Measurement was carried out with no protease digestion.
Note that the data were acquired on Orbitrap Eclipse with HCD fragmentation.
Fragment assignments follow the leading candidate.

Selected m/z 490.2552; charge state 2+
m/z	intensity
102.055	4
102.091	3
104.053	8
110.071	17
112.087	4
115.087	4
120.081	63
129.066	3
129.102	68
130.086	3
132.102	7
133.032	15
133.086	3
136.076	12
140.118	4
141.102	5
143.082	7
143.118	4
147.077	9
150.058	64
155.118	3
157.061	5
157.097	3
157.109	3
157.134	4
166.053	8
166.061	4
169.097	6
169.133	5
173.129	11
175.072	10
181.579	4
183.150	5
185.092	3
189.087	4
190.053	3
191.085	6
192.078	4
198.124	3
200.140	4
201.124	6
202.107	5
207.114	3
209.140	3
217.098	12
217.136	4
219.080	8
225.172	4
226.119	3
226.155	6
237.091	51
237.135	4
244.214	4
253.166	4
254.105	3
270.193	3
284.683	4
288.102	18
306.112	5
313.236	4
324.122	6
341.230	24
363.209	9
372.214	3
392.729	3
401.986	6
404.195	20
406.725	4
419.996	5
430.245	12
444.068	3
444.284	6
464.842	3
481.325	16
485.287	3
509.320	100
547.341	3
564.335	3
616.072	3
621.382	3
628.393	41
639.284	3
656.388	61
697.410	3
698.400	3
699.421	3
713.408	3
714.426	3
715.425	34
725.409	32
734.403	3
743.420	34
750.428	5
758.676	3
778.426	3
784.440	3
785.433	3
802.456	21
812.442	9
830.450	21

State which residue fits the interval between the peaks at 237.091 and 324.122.
Taking the difference yields 87.031, in agreement with serine (S), residue mass 87.032.

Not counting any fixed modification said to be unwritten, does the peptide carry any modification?
No, none to report.

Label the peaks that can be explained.
104.05 is imm M, 112.09 is imm R-17, 120.08 is imm F, 141.10 is AP-28 internal, 147.08 is SS-28 internal, 150.06 is y1, 157.06 is SS-18 internal, 169.10 is AP internal, 175.07 is SS internal, 219.08 is y2-18, 237.09 is y2, 253.17 is b2-17, 270.19 is b2, 306.11 is y3-18, 313.24 is a3, 324.12 is y3, 341.23 is b3, 363.21 is b7-18(2+), 372.21 is b7(2+), 406.73 is b8-18(2+), 481.33 is a5, 509.32 is b5, 628.39 is a6, 639.28 is y6, 656.39 is b6, 715.43 is a7, 725.41 is b7-18, 743.42 is b7, 802.46 is a8, 812.44 is b8-18, 830.45 is b8

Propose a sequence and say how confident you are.
RIAPAFSSM
Chance of being right: 99%